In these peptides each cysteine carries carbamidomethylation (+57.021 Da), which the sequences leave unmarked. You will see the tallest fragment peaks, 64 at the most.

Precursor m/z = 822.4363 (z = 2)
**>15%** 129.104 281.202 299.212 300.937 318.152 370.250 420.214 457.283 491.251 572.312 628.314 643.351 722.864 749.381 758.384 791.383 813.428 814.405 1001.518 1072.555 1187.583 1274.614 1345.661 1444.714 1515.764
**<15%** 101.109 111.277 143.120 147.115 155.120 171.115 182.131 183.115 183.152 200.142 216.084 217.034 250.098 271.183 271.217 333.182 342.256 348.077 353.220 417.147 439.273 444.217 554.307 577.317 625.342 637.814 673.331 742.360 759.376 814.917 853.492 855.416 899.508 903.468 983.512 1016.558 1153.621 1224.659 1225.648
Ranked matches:
- KAVASDAPIYHASGEK (99%)
Molecular formula: C72H114N20O24
Calculated monoisotopic mass: 1642.8315 Da
Error: +16.1 ppm
Intensity explained: 84%
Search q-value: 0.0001
Source protein: Fructose-specific PTS transporter subunit EIIC (RAK27_05935, A0AAW9K4L0)
Species: Carnobacterium maltaromaticum
Order not fixed by the main ion series: P8-I9, G14-E15
Annotation:
y1: 147.115
y3: 333.182
y4: 420.214
y5: 491.251
y6: 628.314
y7: 791.383
y9: 1001.518
y10: 1072.555
y11: 1187.583
y12: 1274.614
y12^2: 637.814
y13: 1345.661
y13^2: 673.331
y14: 1444.714
y14^2: 722.864
y15: 1515.764
y15^2: 758.384
b2: 200.142
b3: 299.212
b4: 370.250
b5: 457.283
b6: 572.312
b7: 643.351
b9: 853.492
b10: 1016.558
b11: 1153.621
b11^2: 577.317
b12: 1224.659
b15^2: 749.381
y1-H2O: 129.104
y8-NH3^2: 444.217
y9-H2O: 983.512
b2-H2O: 182.131
b2-NH3: 183.115
b3-H2O: 281.202
b4-NH3: 353.220
b5-H2O: 439.273
b6-H2O: 554.307
b7-H2O: 625.342
a1: 101.109
a3: 271.217
a4: 342.256
p-H2O^2: 813.428
internal AV-CO: 143.120
internal AV: 171.115

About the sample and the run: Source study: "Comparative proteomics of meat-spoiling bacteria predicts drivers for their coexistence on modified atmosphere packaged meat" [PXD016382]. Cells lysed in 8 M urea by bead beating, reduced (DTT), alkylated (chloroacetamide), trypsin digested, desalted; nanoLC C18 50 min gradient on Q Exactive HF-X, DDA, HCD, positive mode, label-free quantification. The peptides come from proteins digested with trypsin. The measurements used Q Exactive HF-X as the mass spectrometer and HCD for fragmentation.